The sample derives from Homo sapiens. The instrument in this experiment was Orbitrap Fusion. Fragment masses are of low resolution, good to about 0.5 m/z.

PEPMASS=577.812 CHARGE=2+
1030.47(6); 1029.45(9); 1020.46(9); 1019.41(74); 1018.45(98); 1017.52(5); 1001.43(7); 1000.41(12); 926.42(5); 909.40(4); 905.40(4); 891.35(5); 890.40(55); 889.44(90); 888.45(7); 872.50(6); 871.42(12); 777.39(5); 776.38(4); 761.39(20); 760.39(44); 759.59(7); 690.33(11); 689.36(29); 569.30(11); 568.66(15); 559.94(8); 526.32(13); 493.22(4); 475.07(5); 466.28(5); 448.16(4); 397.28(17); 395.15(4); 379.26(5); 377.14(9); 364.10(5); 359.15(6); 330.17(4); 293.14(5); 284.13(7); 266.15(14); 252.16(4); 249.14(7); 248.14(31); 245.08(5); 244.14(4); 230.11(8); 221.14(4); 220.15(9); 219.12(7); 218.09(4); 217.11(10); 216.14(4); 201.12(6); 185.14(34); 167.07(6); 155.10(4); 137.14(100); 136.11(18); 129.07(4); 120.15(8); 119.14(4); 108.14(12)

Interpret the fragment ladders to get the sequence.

Precursor at m/z 577.812 and 2+, hence neutral mass 1153.609 Da.

y ladder, starting at 19.018 for water plus a proton, read from the C-terminus:
y 185.14: +166.12 = an unread stretch
y 284.13: +98.99 = V
y 397.28: +113.15 = L/I
y 526.32: +129.04 = E
y 689.36: +163.04 = Y
y 760.39: +71.03 = A
y 889.44: +129.05 = E
y 1018.45: +129.01 = E
Beyond the last y ion, up to the whole peptide (MH+): 136.17 = an unread stretch

Take a proton (1.007) as the start and read the b series from the N-terminus:
b2 266.15: +265.14 = a gap that may be H + K/Q (this step gives no order)
b3 395.15: +129.00 = E
b4 466.28: +71.13 = A
b 871.42: +405.14 = an unread stretch
Beyond the last b ion, up to the whole peptide (MH+, less water): 265.19 = a gap that may be H + K/Q (this step gives no order)

Result: [gap 136.17]EEAYELV[gap 166.12], incomplete where a mass is shown. L is written for L/I.

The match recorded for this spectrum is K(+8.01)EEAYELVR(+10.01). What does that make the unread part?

136.17: K(+8.01), 136.109 by calculation
166.12: R(+10.01), 166.109 by calculation
Total: 1153.610 Da calculated, 1153.609 Da from the precursor.

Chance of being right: 0.99
Peak annotations: 136.11 Imm-Y, 167.07 y1-H2O, 185.14 y1, 248.14 b2-H2O, 266.15 b2, 284.13 y2, 377.14 b3-H2O, 379.26 y3-H2O, 395.15 b3, 397.28 y3, 448.16 b4-H2O, 466.28 b4, 526.32 y4, 568.66 precursor-H2O(2+), 689.36 y5, 690.33 y5 13C, 760.39 y6, 761.39 y6 13C, 871.42 b7, 889.44 y7, 890.40 y7 13C, 1000.41 y8-H2O, 1018.45 y8, 1019.41 y8 13C